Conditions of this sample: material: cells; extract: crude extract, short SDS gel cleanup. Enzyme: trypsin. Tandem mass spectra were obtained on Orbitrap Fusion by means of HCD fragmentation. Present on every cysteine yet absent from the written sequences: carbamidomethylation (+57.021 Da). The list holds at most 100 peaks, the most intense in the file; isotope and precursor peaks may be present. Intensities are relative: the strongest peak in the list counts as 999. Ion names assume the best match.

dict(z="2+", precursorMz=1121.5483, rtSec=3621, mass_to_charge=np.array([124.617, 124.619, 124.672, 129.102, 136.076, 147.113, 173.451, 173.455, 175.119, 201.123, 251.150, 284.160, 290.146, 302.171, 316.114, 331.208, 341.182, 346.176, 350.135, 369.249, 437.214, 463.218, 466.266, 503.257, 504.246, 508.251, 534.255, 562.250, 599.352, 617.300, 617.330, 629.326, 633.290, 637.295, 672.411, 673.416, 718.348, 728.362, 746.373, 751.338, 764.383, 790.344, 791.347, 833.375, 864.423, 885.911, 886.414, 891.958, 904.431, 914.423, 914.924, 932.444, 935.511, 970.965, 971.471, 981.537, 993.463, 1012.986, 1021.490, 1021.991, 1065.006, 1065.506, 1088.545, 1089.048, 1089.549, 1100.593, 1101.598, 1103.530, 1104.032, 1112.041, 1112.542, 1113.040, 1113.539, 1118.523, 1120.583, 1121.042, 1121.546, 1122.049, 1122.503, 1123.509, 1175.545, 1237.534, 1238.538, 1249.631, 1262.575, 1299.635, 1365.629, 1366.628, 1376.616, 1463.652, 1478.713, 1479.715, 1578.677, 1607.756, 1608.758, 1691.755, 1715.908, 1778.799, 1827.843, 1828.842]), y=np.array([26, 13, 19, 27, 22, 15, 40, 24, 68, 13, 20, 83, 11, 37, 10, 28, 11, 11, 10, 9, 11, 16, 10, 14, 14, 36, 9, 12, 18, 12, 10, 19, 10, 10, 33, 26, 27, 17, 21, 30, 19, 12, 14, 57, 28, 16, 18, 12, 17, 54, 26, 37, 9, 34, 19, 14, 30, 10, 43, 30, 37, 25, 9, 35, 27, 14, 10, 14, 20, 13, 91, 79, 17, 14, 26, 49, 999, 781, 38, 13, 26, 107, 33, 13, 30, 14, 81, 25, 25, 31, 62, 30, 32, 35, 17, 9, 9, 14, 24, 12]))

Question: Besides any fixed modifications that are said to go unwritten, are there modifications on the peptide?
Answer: No modifications to list.

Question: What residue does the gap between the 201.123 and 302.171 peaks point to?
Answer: The step is 101.048; threonine (T) has residue mass 101.048 and matches it.

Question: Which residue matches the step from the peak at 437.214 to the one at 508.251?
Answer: The match is alanine (A): gap 71.037, residue mass 71.037.

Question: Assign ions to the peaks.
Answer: 136.076: imm. Y, 175.119: y(1), 201.123: b(2), 284.160: b(3)-H2O, 290.146: y(2), 302.171: b(3), 350.135: int GYE, 437.214: y(3), 463.218: int LGYE, 508.251: y(4), 617.330: b(6)-H2O, 637.295: y(5), 751.338: y(6), 764.383: b(7), 864.423: y(7), 885.911: y(14)^2, 886.414: y(14)^2 M+1, 914.423: y(15)^2, 914.924: y(15)^2 M+1, 970.965: y(16)^2, 971.471: y(16)^2 M+1, 993.463: y(8), 1021.490: y(17)^2, 1021.991: y(17)^2 M+1, 1065.006: y(18)^2, 1065.506: y(18)^2 M+1, 1112.542: p-H2O^2, 1113.040: p-H2O^2 M+1, 1113.539: p-H2O^2 M+2, 1121.546: p^2, 1122.049: p^2 M+1, 1237.534: y(10), 1238.538: y(10) M+1, 1249.631: b(11), 1365.629: y(11), 1366.628: y(11) M+1, 1478.713: y(12), 1479.715: y(12) M+1, 1607.756: y(13), 1608.758: y(13) M+1, 1827.843: y(15), 1828.842: y(15) M+1

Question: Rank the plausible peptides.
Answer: LSTLGYELKDEEINEAFDR
Match confidence: 0.99

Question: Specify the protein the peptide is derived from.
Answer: 2-isopropylmalate synthase (leuA, A0AA86AMP9, Sulfurospirillum multivorans), residues 341 to 359.